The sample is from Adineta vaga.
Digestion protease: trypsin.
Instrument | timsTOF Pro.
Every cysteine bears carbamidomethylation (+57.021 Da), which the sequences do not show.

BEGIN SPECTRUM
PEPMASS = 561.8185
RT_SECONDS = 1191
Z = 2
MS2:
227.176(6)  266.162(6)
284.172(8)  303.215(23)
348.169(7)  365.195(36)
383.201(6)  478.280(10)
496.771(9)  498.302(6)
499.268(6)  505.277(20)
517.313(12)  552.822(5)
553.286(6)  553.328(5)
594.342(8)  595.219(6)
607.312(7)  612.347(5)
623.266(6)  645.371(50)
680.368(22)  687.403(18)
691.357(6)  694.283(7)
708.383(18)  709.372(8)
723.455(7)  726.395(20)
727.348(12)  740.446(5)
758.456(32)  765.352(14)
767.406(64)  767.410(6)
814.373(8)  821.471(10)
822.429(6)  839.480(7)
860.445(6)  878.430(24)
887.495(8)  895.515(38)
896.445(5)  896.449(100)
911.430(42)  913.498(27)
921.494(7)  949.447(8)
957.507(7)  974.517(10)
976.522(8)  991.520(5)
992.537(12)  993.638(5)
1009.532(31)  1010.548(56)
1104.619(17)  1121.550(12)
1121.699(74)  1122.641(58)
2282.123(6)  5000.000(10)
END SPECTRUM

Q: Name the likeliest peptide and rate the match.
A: IIESYVDKR - 0.90

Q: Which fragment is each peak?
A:
ion	m/z
y2	303.215
y4	517.313
y5	680.368
y6	767.406
y7	896.449
y8	1009.532
b2	227.176
y7-H2O	878.430
y8-H2O	991.520

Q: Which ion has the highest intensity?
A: Ion y7 is the peak at m/z 896.449: the last 7 residues (ESYVDKR), charge 1+.